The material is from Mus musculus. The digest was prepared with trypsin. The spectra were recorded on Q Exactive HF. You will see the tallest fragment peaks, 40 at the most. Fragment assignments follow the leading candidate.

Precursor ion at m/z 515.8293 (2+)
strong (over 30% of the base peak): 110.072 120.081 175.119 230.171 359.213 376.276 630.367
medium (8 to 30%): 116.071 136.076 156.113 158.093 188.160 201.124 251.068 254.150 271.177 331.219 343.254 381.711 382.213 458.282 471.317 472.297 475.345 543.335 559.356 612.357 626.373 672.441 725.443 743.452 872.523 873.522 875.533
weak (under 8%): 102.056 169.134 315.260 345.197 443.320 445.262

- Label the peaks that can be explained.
  imm. E at 102.056; y1-NH3 at 158.093; y1 at 175.119; tag ion at 230.171; y2-NH3 at 271.177; a1 at 331.219; b1 at 359.213; b2 at 472.297; b3 at 543.335; y5 at 559.356; b4-H2O at 612.357; b4 at 630.367; y6 at 672.441; b5-H2O at 725.443; b5 at 743.452

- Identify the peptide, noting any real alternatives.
  [TMT6plex]-EIASLIR
Probability correct: 0.98